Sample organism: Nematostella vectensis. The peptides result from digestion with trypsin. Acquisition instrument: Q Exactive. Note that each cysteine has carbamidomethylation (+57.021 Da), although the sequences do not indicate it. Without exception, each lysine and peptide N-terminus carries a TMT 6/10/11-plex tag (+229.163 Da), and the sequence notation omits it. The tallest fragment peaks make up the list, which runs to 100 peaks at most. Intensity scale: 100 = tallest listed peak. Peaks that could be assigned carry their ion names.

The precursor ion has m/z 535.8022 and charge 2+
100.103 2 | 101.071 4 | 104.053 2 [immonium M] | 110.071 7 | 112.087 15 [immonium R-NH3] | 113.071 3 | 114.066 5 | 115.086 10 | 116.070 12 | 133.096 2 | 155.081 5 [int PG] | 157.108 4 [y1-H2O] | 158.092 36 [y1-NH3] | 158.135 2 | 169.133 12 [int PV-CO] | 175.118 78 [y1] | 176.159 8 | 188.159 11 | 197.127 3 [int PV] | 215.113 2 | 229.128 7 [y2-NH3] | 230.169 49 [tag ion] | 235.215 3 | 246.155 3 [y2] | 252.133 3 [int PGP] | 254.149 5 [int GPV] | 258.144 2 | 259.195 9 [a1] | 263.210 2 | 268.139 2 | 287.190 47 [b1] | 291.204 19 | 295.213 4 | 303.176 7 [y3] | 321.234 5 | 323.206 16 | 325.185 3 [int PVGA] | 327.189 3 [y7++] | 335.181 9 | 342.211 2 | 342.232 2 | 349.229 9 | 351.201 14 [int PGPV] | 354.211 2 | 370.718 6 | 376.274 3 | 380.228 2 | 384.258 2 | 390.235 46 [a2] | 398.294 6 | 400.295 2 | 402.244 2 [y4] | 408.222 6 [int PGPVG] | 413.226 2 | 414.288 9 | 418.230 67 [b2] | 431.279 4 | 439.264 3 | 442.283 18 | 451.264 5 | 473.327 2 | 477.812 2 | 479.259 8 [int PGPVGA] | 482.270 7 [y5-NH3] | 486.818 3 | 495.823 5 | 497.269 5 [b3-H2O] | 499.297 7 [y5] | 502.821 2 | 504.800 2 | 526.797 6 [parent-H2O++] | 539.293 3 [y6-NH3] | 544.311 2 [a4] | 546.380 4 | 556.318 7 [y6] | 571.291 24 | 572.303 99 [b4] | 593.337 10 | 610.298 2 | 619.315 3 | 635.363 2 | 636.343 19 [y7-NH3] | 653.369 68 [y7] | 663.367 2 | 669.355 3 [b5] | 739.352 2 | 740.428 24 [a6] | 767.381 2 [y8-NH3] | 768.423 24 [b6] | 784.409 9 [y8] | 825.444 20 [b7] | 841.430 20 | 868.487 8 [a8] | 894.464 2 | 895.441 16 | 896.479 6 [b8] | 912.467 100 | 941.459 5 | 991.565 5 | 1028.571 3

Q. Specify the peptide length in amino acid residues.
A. Peptide length = 9 residues.

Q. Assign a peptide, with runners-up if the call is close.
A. GMPGPVGAR (prob. 99%)

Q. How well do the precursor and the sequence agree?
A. m/z calculated: 535.8025. Resulting error: -0.6 ppm.